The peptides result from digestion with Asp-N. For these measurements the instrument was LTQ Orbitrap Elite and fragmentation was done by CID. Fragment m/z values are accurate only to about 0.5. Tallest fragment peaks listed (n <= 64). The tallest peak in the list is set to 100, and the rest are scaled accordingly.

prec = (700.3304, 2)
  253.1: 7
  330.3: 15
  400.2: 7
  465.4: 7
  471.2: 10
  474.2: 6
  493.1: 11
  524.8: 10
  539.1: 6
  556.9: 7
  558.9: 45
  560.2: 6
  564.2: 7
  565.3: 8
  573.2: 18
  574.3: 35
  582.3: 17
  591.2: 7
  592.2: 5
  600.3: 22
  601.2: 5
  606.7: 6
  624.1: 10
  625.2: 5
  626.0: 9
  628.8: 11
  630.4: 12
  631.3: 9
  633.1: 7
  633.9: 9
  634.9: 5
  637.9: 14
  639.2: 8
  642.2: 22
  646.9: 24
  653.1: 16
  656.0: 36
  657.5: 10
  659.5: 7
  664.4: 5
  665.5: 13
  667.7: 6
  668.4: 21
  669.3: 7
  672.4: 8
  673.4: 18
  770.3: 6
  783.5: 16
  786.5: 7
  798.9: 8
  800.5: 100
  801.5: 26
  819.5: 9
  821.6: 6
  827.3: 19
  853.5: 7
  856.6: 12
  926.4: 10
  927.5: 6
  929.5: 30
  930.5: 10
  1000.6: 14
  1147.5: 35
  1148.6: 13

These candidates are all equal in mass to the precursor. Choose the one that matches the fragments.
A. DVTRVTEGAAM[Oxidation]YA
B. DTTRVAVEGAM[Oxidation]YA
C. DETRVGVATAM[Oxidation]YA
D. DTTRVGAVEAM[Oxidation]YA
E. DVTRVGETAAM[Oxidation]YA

D, that is, DTTRVGAVEAM[Oxidation]YA. Matching b and y ions: 11 for A, 15 for B, 11 for C, 18 for D and 10 for E.

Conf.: secure
Fragment annotation: 253.1 = y2; 400.2 = y3; 471.2 = y4; 600.3 = y5; 770.3 = y7; 827.3 = y8; 926.4 = y9; 474.2 = b4; 573.2 = b5; 630.4 = b6; 800.5 = b8; 929.5 = b9; 1000.6 = b10; 1147.5 = b11; 574.3 = b11(2+); 656.0 = b12(2+); 582.3 = y5-H2O; 633.9 = y12-H2O(2+); 673.4 = a7; 601.2 = y5 M+1; 801.5 = b8 M+1; 927.5 = y9 M+1; 930.5 = b9 M+1; 1148.6 = b11 M+1